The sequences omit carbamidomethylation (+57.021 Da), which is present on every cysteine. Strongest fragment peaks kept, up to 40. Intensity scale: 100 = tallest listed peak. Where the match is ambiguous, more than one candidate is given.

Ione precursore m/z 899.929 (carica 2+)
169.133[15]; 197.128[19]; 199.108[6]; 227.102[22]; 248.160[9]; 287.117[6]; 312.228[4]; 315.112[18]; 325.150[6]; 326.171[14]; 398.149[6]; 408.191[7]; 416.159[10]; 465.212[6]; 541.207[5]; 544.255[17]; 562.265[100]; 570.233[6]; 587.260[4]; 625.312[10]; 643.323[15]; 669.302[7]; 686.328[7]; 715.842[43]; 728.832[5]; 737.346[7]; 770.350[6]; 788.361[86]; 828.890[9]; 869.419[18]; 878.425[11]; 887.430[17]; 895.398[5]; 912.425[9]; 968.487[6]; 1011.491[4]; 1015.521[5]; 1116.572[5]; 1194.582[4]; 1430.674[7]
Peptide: [+43.0058]-VPEPGCTKVPEPGCTK [99%]
PTMs: carbamylation on the N-terminus
Chemical formula: C75H123N21O26S2
Theoretical neutral mass: 1797.8390 Da
Cleavages seen: 10 of 15
Taxon: Homo sapiens
Annotated peaks: 248.160 (y2+); 408.191 (y3+); 465.212 (y4+); 562.265 (y5+); 788.361 (y7+); 887.430 (y8+); 1015.521 (y9+); 1116.572 (y10+); 1430.674 (y13+); 715.842 (y13++); 828.890 (y15++); 912.425 (b8+); 1011.491 (b9+); 544.255 (y5-H2O+); 770.350 (y7-H2O+); 869.419 (y8-H2O+); 895.398 (b8-NH3+); 169.133 (internal VP-CO); 197.128 (internal VP); 199.108 (internal PE-CO); 227.102 (internal PE); 315.112 (internal PGC); 326.171 (internal VPE); 416.159 (internal PGCT); 541.207 (internal PEPGC); 643.323 (internal PGCTKV)

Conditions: The sample is from Homo sapiens. The sample: clinical group: histologically normal; time: adult; material: esophagus; extract: basic reversed-phase peptide fractionation; method: basic reversed-phase fractionation, LTQ Orbitrap Velos; fraction: 21. Proteins were cut into peptides with trypsin. Fragmentation method: HCD.